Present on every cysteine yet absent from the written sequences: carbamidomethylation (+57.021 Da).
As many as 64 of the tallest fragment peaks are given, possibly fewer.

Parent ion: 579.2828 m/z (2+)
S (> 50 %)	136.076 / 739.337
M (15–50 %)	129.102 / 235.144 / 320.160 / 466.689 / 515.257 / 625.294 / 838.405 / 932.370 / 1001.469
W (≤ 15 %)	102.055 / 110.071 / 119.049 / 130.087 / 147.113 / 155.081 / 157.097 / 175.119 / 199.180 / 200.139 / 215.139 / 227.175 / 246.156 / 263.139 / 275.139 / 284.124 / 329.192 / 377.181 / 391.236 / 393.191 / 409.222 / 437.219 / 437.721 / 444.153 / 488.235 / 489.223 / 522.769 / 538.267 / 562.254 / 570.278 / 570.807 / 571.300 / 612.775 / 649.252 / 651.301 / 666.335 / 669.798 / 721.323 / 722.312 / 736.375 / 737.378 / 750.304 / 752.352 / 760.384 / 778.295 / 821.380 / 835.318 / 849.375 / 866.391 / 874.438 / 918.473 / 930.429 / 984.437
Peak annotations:
* 175.119 = y1 +R
* 246.156 = y2 +A
* 409.222 = y3 +Y
* 538.267 = y4 +E
* 625.294 = y5 +S
* 739.337 = y6 +N
* 838.405 = y7 +V
* 1001.469 = y8 +Y
* 157.097 = b2 +GV
* 320.160 = b3 +Y
* 721.323 = y6-H2O
* 722.312 = y6-NH3
* 821.380 = y7-NH3
* 984.437 = y8-NH3
* 515.257 = b5-H2O
* 129.102 = a2
* 570.278 = p-H2O^2+
* 235.144 = int. VY-CO
* 263.139 = int. VY
* 377.181 = int. YVN
* 102.055 = immonium E
* 136.076 = immonium Y
Interpretation: GVYVNSEYAR (99%)
PTMs: none; Formula: C51H76N14O17; Calculated monoisotopic mass: 1156.5513 Da; Precursor mass error: -0.2 ppm; Intensity explained: 72%; Backbone bonds with an ion: 8 of 9; Termini: one end was not made by the enzyme

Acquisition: Proteolysis: trypsin. Fragment spectra were generated by HCD and measured on Orbitrap Exploris 480.